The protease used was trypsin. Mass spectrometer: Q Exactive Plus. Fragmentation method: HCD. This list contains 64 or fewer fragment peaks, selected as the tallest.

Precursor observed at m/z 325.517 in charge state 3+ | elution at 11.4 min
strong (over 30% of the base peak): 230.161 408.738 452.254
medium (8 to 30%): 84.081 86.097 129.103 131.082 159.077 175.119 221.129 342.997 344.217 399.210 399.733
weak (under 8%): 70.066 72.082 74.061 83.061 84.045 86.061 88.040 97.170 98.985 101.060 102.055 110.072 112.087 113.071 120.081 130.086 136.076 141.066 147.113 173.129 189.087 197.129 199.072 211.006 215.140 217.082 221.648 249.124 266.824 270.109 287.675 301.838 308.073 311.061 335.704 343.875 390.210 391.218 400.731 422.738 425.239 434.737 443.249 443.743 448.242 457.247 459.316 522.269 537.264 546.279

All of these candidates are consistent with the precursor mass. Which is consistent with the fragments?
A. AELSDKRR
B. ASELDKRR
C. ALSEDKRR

Candidate B. Matched b and y ions by option: 5 for A, 8 for B and 5 for C.

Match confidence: firm
Fragment ions: immonium E-H2O 84.045, immonium K-NH3 84.081, immonium L/I 86.097, immonium D 88.040, immonium E 102.055, immonium R-NH3 112.087, a2 131.082, b2-H2O 141.066, b2 159.077, y1 175.119, internal SE-CO 189.087, internal SE-H2O 199.072, internal SE 217.082, y3-NH3(2+) 221.648, y3(2+) 230.161, b3-H2O 270.109, y4(2+) 287.675, y7(3+) 301.838, y5-NH3(2+) 335.704, y5(2+) 344.217, y6-H2O(2+) 399.733, y6(2+) 408.738, y7-H2O(2+) 443.249, y7-NH3(2+) 443.743, y7(2+) 452.254, y3 459.316